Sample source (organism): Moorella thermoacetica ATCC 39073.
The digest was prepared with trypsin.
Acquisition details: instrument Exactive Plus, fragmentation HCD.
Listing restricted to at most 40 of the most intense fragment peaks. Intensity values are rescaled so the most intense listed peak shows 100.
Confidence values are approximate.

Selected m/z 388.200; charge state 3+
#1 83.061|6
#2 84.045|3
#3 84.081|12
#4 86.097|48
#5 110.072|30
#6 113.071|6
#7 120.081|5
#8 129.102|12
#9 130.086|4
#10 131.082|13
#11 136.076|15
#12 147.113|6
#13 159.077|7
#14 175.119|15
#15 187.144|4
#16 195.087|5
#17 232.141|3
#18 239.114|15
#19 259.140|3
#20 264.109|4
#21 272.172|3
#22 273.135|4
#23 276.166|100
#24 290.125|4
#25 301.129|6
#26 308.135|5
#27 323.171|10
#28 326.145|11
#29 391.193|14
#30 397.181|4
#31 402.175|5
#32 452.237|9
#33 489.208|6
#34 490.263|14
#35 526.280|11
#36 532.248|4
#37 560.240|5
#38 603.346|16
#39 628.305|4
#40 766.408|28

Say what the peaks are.
immonium L/I (86.097) | immonium H (110.072) | a2 (131.082) | immonium Y (136.076) | b2 (159.077) | y1 (175.119) | internal TH (239.114) | y2-NH3 (259.140) | internal HY-CO (273.135) | y2 (276.166) | internal HY (301.129) | internal STH-H2O (308.135) | internal STH (326.145) | y3 (391.193) | b4 (397.181) | internal THY (402.175) | y7 2+ (452.237) | internal STHY (489.208) | y4 (490.263) | a5 (532.248) | b5 (560.240) | y5 (603.346) | y6 (766.408)

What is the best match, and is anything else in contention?
ASTHYIVDTR
Estimated probability: 0.99
Other candidates: none

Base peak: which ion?
The ion at m/z 276.166 is y2, corresponding to the last 2 residues (TR), charge 1+.

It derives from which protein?
Pyridoxal-5'-phosphate-dependent enzyme, beta subunit (Moth_2000, Q2RGZ3), residues 390 to 399 (shared; other genes: 1).

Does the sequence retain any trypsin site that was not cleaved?
No missed sites.

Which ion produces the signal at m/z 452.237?
It is y7 2+ at m/z 452.237: the last 7 residues (HYIVDTR), charge 2+.